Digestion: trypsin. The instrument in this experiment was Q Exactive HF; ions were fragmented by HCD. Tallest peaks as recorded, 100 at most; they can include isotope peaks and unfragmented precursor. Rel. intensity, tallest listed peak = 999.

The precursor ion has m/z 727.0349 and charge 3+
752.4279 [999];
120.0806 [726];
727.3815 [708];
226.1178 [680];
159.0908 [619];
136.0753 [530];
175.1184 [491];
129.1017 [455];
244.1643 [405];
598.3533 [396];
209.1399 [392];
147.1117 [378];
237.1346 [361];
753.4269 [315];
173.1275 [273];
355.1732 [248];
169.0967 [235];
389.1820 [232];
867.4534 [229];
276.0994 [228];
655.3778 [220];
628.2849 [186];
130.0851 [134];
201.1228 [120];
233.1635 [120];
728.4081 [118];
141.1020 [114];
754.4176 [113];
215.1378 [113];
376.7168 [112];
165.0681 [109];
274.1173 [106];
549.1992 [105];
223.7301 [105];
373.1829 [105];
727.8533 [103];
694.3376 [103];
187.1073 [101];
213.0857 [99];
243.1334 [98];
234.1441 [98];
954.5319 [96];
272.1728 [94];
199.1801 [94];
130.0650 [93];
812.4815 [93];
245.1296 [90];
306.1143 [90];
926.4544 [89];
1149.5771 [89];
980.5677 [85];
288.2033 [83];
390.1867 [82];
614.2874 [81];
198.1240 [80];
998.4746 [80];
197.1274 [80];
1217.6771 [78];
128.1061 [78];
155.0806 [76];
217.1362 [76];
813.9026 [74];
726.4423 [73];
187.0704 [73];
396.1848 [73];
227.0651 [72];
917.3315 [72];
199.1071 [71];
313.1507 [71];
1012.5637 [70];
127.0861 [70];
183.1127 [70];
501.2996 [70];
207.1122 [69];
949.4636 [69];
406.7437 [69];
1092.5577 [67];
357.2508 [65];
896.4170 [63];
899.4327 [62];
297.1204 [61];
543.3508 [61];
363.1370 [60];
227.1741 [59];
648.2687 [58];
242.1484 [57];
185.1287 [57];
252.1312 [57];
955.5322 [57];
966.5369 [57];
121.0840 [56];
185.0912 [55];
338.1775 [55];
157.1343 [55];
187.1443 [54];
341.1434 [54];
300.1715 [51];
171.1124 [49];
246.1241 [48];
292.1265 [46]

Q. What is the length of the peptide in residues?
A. 21 residues.

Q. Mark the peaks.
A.
y(1): 147.11
y(2): 234.14
y(5): 501.30
y(6): 598.35
y(7): 655.38
y(8): 752.43
y(8)++: 376.72
y(9): 867.45
b(2): 187.11
b(3): 373.18
y(1)-H2O: 129.10
y(1)-NH3: 130.09
y(5)-H2O++: 242.15
b(2)-H2O: 169.10
b(3)-H2O: 355.17
internal PGP: 252.13
internal PQS: 313.15
imm. W: 159.09
y(8) isotope: 753.43

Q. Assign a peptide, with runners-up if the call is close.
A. VSWLEGQPQSTVDPGPPGLSK (confident)

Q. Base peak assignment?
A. The peak at m/z 752.4279 is y(8): the last 8 residues (PGPPGLSK), charge 1+.

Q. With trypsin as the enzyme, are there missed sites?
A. No.

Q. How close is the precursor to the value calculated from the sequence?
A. Compared with the calculated m/z (727.0392), the error amounts to -5.9 ppm.